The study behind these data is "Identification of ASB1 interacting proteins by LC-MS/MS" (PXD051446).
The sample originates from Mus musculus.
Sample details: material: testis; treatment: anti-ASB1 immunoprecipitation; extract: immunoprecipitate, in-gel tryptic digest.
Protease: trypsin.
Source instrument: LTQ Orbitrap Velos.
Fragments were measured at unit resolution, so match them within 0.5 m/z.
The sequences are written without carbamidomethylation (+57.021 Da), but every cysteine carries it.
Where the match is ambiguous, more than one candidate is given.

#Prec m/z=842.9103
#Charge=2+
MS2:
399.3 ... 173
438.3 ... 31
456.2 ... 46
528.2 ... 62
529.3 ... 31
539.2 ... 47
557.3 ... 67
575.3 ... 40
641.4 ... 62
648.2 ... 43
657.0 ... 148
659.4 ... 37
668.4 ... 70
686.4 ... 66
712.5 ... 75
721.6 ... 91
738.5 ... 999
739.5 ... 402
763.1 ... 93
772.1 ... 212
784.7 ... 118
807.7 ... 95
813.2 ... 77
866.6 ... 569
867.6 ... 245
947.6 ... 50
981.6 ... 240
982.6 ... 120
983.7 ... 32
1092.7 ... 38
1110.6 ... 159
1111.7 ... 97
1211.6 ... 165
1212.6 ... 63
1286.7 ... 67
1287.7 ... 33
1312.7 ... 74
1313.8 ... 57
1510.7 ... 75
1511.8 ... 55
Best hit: AATETTEDKPLESHR
Reliability: very high
Not ruled out: none close
Modifications: none
Formula: C69H113N21O28
Precursor error: -0.2 ppm
Share of listed intensity explained: 91%
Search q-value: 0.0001
Taxon: Mus musculus
Order not shown by the fragments: S13-H14
Fragment assignments: 399.3 -> y3, 528.2 -> y4, 641.4 -> y5, 738.5 -> y6, 866.6 -> y7, 981.6 -> y8, 1110.6 -> y9, 1211.6 -> y10, 1312.7 -> y11, 657.0 -> y11(2+), 721.6 -> y12(2+), 772.1 -> y13(2+), 807.7 -> y14(2+), 575.3 -> b6, 947.6 -> b9, 1286.7 -> b12, 1510.7 -> b14, 1092.7 -> y9-H2O, 712.5 -> y12-H2O(2+), 763.1 -> y13-H2O(2+), 456.2 -> b5-H2O, 557.3 -> b6-H2O, 686.4 -> b7-H2O, 739.5 -> y6 iso1, 867.6 -> y7 iso1, 982.6 -> y8 iso1, 1111.7 -> y9 iso1, 1212.6 -> y10 iso1, 1287.7 -> b12 iso1, 1313.8 -> y11 iso1, 1511.8 -> b14 iso1